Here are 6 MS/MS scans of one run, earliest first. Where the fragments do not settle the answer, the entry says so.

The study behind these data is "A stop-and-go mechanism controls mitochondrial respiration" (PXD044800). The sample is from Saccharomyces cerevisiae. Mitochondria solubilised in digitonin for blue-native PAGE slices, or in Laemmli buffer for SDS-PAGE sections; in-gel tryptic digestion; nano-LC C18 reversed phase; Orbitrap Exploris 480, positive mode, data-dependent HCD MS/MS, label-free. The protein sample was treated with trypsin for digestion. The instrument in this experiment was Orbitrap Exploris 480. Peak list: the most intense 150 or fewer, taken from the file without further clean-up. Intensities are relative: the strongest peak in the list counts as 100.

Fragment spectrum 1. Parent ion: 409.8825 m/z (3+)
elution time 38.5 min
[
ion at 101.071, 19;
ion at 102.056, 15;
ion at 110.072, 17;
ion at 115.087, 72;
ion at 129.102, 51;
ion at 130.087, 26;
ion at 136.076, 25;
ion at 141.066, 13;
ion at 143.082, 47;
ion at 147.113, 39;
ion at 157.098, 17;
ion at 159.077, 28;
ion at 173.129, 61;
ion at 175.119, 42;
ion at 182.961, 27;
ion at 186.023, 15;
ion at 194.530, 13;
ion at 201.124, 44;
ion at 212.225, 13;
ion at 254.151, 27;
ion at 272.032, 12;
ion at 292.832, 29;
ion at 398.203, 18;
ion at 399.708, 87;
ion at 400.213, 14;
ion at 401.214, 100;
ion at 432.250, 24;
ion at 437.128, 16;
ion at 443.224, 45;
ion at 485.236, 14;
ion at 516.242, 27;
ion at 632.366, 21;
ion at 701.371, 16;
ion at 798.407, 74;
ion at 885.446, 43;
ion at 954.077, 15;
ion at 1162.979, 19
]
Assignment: AASLSPK[Carbamidomethyl]DPER
Reliability: favoured
Close rivals: none
Precursor neutral mass: 1226.626 Da
Annotation: 175.119 y1; 401.214 y3; 516.242 y4; 798.407 y6; 399.708 y6(2+); 885.446 y7; 443.224 y7(2+); 143.082 b2; 115.087 a2; 141.066 int(AS-18); 159.077 int(AS); 173.129 int(SL-28); 201.124 int(SL); 398.203 int(PK[Carbamidomethyl]D); 485.236 int(SPK[Carbamidomethyl]D); 102.056 E immonium; 400.213 y6(2+)+i

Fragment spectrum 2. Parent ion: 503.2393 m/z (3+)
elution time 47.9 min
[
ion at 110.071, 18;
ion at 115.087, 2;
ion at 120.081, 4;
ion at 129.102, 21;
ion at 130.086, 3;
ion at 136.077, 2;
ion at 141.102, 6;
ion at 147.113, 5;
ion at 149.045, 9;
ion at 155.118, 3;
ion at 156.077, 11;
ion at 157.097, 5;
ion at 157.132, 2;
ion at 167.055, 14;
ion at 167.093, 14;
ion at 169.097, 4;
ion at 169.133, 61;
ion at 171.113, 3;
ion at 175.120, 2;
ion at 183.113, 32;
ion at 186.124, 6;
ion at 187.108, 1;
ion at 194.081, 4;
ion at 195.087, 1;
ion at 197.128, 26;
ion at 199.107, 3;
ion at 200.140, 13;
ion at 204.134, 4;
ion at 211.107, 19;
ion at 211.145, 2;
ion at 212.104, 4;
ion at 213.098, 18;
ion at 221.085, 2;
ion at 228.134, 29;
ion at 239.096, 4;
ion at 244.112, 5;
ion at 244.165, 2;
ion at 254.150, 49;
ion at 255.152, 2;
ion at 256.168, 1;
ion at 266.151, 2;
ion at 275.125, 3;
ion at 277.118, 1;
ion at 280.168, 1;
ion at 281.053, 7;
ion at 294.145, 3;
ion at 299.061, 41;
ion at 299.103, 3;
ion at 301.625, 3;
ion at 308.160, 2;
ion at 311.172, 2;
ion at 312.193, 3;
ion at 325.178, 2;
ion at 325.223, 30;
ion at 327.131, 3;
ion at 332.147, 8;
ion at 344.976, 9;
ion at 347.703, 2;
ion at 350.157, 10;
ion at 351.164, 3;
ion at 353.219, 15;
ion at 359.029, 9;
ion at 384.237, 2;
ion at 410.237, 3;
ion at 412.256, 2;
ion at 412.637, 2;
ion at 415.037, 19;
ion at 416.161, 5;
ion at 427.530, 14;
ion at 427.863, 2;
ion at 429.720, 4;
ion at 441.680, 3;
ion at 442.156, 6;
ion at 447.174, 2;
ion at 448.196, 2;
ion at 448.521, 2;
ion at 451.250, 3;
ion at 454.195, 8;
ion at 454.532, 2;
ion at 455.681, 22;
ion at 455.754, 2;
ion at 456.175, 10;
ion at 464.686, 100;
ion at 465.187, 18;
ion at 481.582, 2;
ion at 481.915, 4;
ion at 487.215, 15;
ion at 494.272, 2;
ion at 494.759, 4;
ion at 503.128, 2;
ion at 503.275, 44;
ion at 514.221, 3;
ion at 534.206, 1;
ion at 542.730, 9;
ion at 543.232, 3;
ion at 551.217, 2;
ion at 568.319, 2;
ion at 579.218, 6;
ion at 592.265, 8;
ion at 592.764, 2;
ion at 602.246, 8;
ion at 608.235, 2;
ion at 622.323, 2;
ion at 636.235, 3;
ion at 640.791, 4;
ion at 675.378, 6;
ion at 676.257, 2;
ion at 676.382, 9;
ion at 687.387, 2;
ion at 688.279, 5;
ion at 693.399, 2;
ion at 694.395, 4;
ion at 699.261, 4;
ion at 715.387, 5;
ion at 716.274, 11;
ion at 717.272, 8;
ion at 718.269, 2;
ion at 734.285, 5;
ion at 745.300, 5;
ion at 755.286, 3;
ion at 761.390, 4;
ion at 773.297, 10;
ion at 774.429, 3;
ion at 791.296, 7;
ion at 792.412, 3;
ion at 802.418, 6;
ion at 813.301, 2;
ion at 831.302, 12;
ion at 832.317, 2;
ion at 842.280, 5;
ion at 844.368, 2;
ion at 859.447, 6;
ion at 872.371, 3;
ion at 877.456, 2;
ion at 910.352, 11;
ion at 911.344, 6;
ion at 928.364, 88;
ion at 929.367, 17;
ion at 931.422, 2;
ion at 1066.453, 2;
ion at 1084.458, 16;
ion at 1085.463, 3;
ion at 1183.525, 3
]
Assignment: LNPVGVPNDDHHH[Carbamidomethyl]
Reliability: uncertain
Close rivals: LNPVGVPNDDHH[Carbamidomethyl]H, outside chance
The peaks do not settle the modification site.
Precursor neutral mass: 1506.696 Da
Annotation for the first candidate: 213.098 y1; 350.157 y2; 487.215 y3; 244.112 y3(2+); 602.246 y4; 301.625 y4(2+); 416.161 y6(2+); 928.364 y7; 464.686 y7(2+); 514.221 y8(2+); 1084.458 y9; 542.730 y9(2+); 1183.525 y10; 592.265 y10(2+); 640.791 y11(2+); 427.530 y11(3+); 228.134 b2; 195.087 y1-18; 332.147 y2-18; 699.261 y5-18; 813.301 y6-18; 910.352 y7-18; 911.344 y7-17; 455.681 y7-18(2+); 456.175 y7-17(2+); 1066.453 y9-18; 211.107 b2-17; 308.160 b3-17; 200.140 a2; 129.102 int(VG-28); 157.097 int(VG); 169.133 int(PV-28); 197.128 int(PV); 212.104 int(NP); 254.150 int(PVG); 256.168 int(VGV); 275.125 int(HH); 311.172 int(NPV); 327.131 int(PND); 353.219 int(PVGV); 442.156 int(PNDD); 579.218 int(PNDDH); 716.274 int(PNDDHH); 110.071 H immonium; 255.152 int(PVG)+i; 427.863 y11(3+)+i; 465.187 y7(2+)+i; 543.232 y9(2+)+i; 592.764 y10(2+)+i; 717.272 int(PNDDHH)+i; 718.269 int(PNDDHH)+2i; 929.367 y7+i; 1085.463 y9+i

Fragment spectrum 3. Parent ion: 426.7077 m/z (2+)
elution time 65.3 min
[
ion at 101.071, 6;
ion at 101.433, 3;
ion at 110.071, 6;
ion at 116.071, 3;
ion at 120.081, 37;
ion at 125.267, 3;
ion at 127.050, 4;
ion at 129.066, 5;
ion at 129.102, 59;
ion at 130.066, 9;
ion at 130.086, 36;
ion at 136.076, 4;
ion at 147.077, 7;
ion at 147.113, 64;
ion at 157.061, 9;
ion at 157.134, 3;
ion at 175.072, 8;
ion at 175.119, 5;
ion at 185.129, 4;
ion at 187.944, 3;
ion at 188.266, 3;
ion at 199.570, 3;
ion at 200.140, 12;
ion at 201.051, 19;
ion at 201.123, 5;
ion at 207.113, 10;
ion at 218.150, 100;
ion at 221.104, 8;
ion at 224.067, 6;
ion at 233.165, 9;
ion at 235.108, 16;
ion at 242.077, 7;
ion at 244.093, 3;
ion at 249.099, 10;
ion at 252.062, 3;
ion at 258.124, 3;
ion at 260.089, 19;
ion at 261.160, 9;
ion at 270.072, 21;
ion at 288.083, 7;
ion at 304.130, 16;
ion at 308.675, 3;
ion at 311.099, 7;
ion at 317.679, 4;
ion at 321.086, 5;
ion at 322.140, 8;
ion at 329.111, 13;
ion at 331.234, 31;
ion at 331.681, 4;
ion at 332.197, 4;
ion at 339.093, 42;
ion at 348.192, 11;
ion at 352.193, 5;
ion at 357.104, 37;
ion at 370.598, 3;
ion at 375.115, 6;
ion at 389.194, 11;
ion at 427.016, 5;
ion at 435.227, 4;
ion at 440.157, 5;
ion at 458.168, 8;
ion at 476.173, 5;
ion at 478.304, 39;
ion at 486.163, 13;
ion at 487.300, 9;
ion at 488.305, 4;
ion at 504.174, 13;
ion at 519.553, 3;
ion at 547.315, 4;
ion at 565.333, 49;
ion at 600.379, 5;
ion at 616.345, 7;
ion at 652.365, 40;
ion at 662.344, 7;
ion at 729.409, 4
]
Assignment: [Formyl]-GDSSFIAK
Reliability: probable
Close rivals: none
Precursor mass error: -1.9 ppm | Share of listed intensity explained: 73% | Protein's organism: Saccharomyces cerevisiae | Precursor neutral mass: 851.401 Da
Annotation: 147.113 y1; 218.150 y2; 331.234 y3; 478.304 y4; 565.333 y5; 652.365 y6; 201.051 b2; 288.083 b3; 375.115 b4; 129.102 y1-18; 130.086 y1-17; 200.140 y2-18; 201.123 y2-17; 317.679 y6-18(2+); 270.072 b3-18; 357.104 b4-18; 504.174 b5-18; 260.089 a3; 147.077 int(SS-28); 157.061 int(SS-18); 157.134 int(IA-28); 175.072 int(SS); 185.129 int(IA); 207.113 int(SF-28); 233.165 int(FI-28); 235.108 int(SF); 261.160 int(FI); 304.130 int(SSF-18); 322.140 int(SSF); 332.197 int(FIA); 348.192 int(SFI); 435.227 int(SSFI); 120.081 F immonium

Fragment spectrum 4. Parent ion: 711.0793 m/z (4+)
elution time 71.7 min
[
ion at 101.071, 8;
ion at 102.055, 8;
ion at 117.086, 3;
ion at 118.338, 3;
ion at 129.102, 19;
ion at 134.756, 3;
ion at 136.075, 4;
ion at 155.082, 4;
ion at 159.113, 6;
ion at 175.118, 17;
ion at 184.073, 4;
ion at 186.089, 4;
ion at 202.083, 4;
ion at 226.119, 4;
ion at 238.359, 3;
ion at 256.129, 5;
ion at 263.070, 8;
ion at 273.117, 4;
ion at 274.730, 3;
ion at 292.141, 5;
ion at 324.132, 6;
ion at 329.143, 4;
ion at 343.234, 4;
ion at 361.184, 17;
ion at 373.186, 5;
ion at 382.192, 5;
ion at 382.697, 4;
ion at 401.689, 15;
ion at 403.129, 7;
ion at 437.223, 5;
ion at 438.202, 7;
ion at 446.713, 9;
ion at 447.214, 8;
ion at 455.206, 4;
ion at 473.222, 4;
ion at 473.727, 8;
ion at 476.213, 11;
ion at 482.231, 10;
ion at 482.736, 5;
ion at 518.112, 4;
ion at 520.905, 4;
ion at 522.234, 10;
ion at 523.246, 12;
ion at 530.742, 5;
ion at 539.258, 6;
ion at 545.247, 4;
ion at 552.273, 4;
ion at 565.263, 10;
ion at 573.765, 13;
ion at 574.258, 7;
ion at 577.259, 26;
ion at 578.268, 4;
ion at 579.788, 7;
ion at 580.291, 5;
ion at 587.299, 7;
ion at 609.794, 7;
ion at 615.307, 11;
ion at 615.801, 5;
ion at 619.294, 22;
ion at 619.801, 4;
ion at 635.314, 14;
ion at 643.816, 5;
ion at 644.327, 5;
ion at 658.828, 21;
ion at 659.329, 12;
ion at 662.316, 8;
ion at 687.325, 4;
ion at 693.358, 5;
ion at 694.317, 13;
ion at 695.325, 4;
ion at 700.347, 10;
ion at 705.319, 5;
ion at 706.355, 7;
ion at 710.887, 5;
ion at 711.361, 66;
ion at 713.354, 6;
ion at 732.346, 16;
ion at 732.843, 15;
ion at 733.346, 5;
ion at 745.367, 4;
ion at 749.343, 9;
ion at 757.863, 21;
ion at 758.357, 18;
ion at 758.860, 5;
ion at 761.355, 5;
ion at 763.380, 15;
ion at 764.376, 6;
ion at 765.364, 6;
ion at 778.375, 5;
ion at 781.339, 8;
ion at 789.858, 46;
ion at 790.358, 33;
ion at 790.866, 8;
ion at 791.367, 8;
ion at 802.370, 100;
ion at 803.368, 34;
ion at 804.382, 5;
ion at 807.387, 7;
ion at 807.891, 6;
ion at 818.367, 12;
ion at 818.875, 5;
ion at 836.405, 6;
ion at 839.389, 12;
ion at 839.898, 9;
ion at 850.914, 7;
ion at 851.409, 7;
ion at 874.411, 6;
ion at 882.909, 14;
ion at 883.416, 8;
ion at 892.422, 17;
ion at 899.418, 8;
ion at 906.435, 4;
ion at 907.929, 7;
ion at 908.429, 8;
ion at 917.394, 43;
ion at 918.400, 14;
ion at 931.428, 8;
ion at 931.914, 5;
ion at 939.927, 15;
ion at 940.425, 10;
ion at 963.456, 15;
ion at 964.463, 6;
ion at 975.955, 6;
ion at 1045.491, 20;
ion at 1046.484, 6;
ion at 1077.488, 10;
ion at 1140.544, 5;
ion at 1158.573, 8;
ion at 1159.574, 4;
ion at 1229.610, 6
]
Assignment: TPH[Carbamidomethyl]EIQEANSVDM[Oxidation]SALKDPQTDADR
Reliability: outside chance
Close rivals: [Carbamidomethyl]-TPHEIQEANSVDM[Oxidation]SALKDPQTDADR, outside chance; TPHE[Carbamidomethyl]IQEANSVDM[Oxidation]SALKDPQTDADR, outside chance
The peaks do not settle the modification site.
Precursor neutral mass: 2840.288 Da
Annotation for the first candidate: 175.118 y1; 361.184 y3; 476.213 y4; 577.259 y5; 705.319 y6; 802.370 y7; 401.689 y7(2+); 917.394 y8; 1045.491 y9; 523.246 y9(2+); 1158.573 y10; 579.788 y10(2+); 1229.610 y11; 615.307 y11(2+); 658.828 y12(2+); 732.346 y13(2+); 789.858 y14(2+); 839.389 y15(2+); 882.909 y16(2+); 939.927 y17(2+); 522.234 b4; 635.314 b5; 763.380 b6; 382.192 b6(2+); 892.422 b7; 446.713 b7(2+); 963.456 b8; 482.231 b8(2+); 1077.488 b9; 539.258 b9(2+); 273.117 y2-17; 1140.544 y10-18; 700.347 y13-64(2+); 757.863 y14-64(2+); 781.339 y14-17(2+); 850.914 y16-64(2+); 907.929 y17-64(2+); 931.428 y17-17(2+); 745.367 b6-18; 373.186 b6-18(2+); 874.411 b7-18; 438.202 b7-17(2+); 473.222 b8-18(2+); 473.727 b8-17(2+); 530.742 b9-17(2+); 573.765 b10-18(2+); 574.258 b10-17(2+); 184.073 int(NS-18); 186.089 int(AN); 202.083 int(NS); 226.119 int(PQ); 263.070 int(DM[Oxidation]); 292.141 int(PH[Carbamidomethyl]); 324.132 int(H[Carbamidomethyl]E); 791.367 int(PH[Carbamidomethyl]EIQE); 101.071 Q immonium; 102.055 E immonium; 382.697 b6(2+)+i; 447.214 b7(2+)+i; 482.736 b8(2+)+i; 578.268 y5+i; 580.291 y10(2+)+i; 659.329 y12(2+)+i; 732.843 y13(2+)+i; 733.346 y13(2+)+2i; 758.357 y14-64(2+)+i; 758.860 y14-64(2+)+2i; 790.358 y14(2+)+i; 790.866 y14(2+)+2i; 803.368 y7+i; 839.898 y15(2+)+i; 851.409 y16-64(2+)+i; 883.416 y16(2+)+i; 908.429 y17-64(2+)+i; 918.400 y8+i; 940.425 y17(2+)+i; 964.463 b8+i; 1159.574 y10+i

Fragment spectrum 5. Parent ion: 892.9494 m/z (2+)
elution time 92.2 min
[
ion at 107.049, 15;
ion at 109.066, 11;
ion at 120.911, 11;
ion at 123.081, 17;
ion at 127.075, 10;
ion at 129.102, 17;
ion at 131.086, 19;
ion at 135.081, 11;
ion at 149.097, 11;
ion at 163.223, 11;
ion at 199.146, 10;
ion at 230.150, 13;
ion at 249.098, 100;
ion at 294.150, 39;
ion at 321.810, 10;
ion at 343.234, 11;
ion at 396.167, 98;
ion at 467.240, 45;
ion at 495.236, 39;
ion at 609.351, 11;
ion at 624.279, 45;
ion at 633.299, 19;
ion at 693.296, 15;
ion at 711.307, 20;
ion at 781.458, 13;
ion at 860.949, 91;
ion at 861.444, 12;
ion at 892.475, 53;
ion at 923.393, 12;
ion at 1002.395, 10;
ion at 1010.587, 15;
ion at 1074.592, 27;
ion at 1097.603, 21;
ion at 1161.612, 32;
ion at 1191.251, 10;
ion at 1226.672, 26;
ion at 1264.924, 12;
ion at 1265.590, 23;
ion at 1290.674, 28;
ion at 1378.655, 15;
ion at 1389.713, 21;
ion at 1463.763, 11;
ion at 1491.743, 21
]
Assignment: [Glu->pyro-Glu]-EHFVESPDKVDLIM[Oxidation]K
Reliability: favoured
Close rivals: none
Precursor neutral mass: 1783.884 Da
Annotation: 294.150 y2; 1074.592 y9; 1161.612 y10; 1290.674 y11; 1389.713 y12; 249.098 b2; 396.167 b3; 495.236 b4; 624.279 b5; 711.307 b6; 923.393 b8; 1265.590 b11; 633.299 b11(2+); 1378.655 b12; 1491.743 b13; 129.102 y1-18; 230.150 y2-64; 343.234 y3-64; 1010.587 y9-64; 1226.672 y11-64; 693.296 b6-18; 467.240 a4; 1463.763 a13; 860.949 precursor-64(2+); 861.444 precursor-64(2+)+i

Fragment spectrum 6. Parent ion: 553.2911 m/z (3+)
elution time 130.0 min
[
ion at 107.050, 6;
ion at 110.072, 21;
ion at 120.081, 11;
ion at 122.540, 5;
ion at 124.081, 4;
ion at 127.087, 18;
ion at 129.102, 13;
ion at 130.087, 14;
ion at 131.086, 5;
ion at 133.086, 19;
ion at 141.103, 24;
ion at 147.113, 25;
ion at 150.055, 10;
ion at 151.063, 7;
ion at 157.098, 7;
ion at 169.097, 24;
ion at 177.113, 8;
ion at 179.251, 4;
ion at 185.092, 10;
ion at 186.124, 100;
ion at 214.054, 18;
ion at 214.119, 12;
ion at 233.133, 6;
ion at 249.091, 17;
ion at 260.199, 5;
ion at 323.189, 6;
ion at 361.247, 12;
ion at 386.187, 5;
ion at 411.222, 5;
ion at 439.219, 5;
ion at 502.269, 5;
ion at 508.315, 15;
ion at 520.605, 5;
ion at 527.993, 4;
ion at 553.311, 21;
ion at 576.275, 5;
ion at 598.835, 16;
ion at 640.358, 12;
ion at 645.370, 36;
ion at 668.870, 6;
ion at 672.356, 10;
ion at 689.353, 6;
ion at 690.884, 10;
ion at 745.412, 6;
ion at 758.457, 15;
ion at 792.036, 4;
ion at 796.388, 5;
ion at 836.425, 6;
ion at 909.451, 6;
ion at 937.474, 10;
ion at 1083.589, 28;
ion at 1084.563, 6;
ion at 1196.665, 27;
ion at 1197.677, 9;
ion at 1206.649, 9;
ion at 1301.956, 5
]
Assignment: NVTM[Oxidation]ID[Dehydrated]DLIHFTLK
Reliability: uncertain
Close rivals: NVTM[Oxidation]IDD[Dehydrated]LIHFTLK, uncertain
The peaks do not settle the modification site.
Protein's organism: Saccharomyces cerevisiae | Precursor neutral mass: 1656.851 Da
Annotation for the first candidate: 147.113 y1; 260.199 y2; 361.247 y3; 508.315 y4; 645.370 y5; 323.189 y5(2+); 758.457 y6; 1083.589 y9; 1196.665 y10; 598.835 y10(2+); 672.356 y11(2+); 214.119 b2; 129.102 y1-18; 130.087 y1-17; 640.358 y11-64(2+); 186.124 a2; 249.091 int(TM[Oxidation]); 439.219 int(ID[Dehydrated]DL); 110.072 H immonium; 120.081 F immonium; 1197.677 y10+i